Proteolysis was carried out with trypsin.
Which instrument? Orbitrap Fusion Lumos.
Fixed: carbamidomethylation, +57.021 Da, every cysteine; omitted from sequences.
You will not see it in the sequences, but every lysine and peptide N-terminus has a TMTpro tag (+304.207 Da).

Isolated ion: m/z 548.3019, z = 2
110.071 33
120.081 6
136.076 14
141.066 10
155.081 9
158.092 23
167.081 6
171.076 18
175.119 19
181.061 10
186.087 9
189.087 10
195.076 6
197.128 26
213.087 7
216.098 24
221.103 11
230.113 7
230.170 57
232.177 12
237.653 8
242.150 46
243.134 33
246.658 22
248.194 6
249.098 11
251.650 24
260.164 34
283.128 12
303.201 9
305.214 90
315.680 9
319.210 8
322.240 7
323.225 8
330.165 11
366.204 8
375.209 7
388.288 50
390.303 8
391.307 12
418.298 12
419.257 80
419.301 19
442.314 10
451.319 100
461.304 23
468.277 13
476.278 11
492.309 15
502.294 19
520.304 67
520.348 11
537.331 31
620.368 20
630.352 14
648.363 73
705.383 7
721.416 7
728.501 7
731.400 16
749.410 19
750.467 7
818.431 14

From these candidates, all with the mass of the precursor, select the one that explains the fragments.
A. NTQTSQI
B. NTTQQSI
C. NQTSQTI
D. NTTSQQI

A (NTQTSQI).

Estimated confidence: secure
Matched peaks:
- whole tag, 305.214
- b1, 419.257
- b3, 648.363
- b2, 520.304
- y2-H2O, 242.150
- y2, 260.164
- y2-NH3, 243.134
- a3, 620.368
- b4, 749.410
- b2-H2O, 502.294
- b4-H2O, 731.400
- a2, 492.309
- b5-H2O, 818.431
- b3-H2O, 630.352
- y3-NH3, 330.165
- a4, 721.416